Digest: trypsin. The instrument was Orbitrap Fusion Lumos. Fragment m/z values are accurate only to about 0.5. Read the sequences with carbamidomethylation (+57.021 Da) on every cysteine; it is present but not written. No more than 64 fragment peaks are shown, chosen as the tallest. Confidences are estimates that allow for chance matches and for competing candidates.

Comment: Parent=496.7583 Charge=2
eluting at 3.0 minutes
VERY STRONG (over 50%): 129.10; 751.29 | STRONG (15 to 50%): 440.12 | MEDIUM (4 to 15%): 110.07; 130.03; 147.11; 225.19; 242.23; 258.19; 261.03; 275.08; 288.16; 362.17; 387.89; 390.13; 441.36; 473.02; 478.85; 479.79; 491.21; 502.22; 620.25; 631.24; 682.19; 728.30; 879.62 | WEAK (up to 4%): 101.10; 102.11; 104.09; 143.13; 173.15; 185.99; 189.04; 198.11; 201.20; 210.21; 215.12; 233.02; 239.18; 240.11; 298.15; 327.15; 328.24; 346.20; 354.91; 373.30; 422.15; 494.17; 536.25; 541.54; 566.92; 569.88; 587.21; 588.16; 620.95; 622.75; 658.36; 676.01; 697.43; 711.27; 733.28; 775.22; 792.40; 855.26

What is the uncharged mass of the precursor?
By the relation M = (m/z − 1.00728) × 2, M is 991.502 Da.

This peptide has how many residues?
It has 8 residues.

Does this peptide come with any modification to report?
None to report.

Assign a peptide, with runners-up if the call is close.
LKMEESQK
Estimated probability: 99%

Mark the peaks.
129.10 y1-H2O | 751.29 y6 | 440.12 y7++ | 620.25 y5 | 362.17 y3 | 147.11 y1 | 242.23 b2 | 225.19 b2-NH3 | 275.08 y2 | 491.21 y4 | 502.22 b4 | 631.24 b5 | 258.19 y2-NH3 | 733.28 y6-H2O | 373.30 b3

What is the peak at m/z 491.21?
m/z 491.21: y4, the last 4 residues (ESQK), charge 1+.